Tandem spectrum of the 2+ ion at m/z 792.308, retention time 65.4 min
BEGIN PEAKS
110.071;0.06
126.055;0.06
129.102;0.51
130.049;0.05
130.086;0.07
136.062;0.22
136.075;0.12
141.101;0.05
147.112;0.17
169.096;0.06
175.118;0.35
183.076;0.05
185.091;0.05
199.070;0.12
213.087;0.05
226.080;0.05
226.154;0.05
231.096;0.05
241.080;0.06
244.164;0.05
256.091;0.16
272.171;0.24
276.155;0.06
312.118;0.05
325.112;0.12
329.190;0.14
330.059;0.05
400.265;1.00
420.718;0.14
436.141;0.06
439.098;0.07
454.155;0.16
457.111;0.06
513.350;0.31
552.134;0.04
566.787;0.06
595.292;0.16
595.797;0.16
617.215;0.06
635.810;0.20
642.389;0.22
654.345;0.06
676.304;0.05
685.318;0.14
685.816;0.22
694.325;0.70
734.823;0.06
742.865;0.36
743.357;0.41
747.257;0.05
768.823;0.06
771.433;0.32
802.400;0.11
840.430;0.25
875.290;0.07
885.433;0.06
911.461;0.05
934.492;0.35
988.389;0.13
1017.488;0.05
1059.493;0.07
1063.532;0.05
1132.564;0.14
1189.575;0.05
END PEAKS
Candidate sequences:
1. S[Phospho]EGS[Phospho]EYEEIPKR (low, 50%)
2. S[Phospho]EGS[Phospho]EYEELPKR (low, 50%)
The I/L forms fit the peaks equally well.
Measured neutral mass: 1582.601 Da
Ion assignments (best match): 175.118 is y1, 400.265 is y3, 513.350 is y4, 642.389 is y5, 771.433 is y6, 934.492 is y7, 1063.532 is y8, 1132.564 is y9-H3PO4, 566.787 is y9-H3PO4++, 1189.575 is y10-H3PO4, 595.292 is y10-H3PO4++, 199.070 is b2-H3PO4, 256.091 is b3-H3PO4, 552.134 is b5-H3PO4, 136.075 is immonium Y, 595.797 is y10-H3PO4++ 13C

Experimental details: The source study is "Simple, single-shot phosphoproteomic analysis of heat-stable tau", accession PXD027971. Species listed for the study: Macaca mulatta and Rattus norvegicus. Sample details: material: dorsolateral prefrontal cortex; time: 15.5 years of age; age group: young; extract: heat-stable fraction, TiO2 phosphopeptide enrichment. The digesting enzyme was trypsin. Instrument = Q Exactive.